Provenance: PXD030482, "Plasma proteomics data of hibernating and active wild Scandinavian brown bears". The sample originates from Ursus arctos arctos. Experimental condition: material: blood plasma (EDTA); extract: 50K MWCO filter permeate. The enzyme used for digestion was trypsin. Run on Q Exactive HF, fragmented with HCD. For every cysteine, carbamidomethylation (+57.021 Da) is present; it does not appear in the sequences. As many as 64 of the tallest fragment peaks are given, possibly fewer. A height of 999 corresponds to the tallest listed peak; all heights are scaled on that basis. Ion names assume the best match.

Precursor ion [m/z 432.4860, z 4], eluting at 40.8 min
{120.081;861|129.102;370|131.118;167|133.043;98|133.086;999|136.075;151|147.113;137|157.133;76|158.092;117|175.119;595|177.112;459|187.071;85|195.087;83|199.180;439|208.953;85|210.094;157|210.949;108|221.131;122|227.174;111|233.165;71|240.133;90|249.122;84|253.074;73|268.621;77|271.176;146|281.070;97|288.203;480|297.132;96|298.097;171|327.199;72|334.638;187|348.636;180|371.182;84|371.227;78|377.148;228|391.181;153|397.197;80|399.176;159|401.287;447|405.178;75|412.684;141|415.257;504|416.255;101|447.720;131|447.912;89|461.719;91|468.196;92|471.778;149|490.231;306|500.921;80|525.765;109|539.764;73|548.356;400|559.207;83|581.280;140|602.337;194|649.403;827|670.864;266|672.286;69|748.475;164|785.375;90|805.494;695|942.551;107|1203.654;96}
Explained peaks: 175.12 y1 +R, 288.20 y2 +L, 401.29 y3 +L, 548.36 y4 +F, 649.40 y5 +T, 748.48 y6 +V, 805.49 y7 +G, 942.55 y8 +H, 471.78 y8^2, 1203.65 y11 +GGF, 602.34 y11^2, 670.86 y12^2 +H, 500.92 y13^3 +C, 227.17 b2 +LL, 581.28 b5 +CHG, 785.38 b7 +GF, 461.72 b8^2 +H, 490.23 b9^2 +G, 539.76 b10^2 +V, 158.09 y1-17, 271.18 y2-17, 199.18 a2, 195.09 internal-HG, 249.12 internal-TF, 298.10 internal-CH, 399.18 internal-HGGF, 120.08 imm(F), 133.04 imm(C(cam))
Assignment: LLCHGGFHGVTFLLR (99%)
Modified residues: only the fixed ones
Precursor mass error: +0.7 ppm
Bond coverage: 12 of 14
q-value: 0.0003
Stretches of unproven order: G6-F7